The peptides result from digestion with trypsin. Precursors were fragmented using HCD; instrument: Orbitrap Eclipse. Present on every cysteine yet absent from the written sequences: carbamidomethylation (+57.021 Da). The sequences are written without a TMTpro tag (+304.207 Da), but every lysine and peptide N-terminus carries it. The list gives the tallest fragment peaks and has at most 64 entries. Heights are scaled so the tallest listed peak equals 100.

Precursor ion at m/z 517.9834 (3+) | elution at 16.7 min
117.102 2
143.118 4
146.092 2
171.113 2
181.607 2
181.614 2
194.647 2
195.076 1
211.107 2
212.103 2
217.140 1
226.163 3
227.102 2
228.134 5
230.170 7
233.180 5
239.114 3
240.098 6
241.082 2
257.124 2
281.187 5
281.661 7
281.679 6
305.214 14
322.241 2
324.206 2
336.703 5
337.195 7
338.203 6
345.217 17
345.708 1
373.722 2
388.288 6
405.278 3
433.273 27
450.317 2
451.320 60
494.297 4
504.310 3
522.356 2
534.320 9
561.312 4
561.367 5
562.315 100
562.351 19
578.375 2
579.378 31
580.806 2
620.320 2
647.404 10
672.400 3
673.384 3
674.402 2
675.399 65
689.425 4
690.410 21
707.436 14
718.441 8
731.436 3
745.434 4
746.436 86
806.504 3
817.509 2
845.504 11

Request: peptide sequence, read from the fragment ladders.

The precursor, m/z 517.9834 with charge state 3+, has neutral mass 1550.928 Da.

In the y series, reading runs from the C-terminus and begins at water plus a proton (19.018):
y1 451.320: +432.302 = K(+304.21)
y2 579.378: +128.058 = Q
y3 707.436: +128.058 = Q
y4 806.504: +99.068 = V
Delta mass, final y ion to intact peptide (MH+): 745.43 = a stretch that the mass alone does not identify

b series, read from the N-terminus, starting from a proton (1.007):
b1 433.273: +432.266 = Q with the terminal +304.21
b2 562.315: +129.042 = E
b3 675.399: +113.084 = L/I
b4 746.436: +71.037 = A
b5 845.504: +99.068 = V
Subtracting water and the last b ion from MH+: 688.42 = a stretch that the mass alone does not identify

QELAVQQK is the matched peptide, and its calculated mass is 1550.928 Da. The steps do not tell L from I, so the letters chosen there are not shown by the ladders.

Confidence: very strong
Identified fragments: 143.118 = internal AV-CO, 171.113 = internal AV, 226.163 = y1++, 228.134 = internal VQ, 257.124 = internal QQ, 281.679 = y2-NH3++, 305.214 = tag ion, 345.708 = y3-NH3++, 405.278 = a1, 433.273 = b1, 451.320 = y1, 534.320 = a2, 561.367 = y2-H2O, 562.315 = b2, 562.351 = y2-NH3, 579.378 = y2, 647.404 = a3, 675.399 = b3, 689.425 = y3-H2O, 690.410 = y3-NH3, 707.436 = y3, 718.441 = a4, 746.436 = b4, 806.504 = y4, 817.509 = a5, 845.504 = b5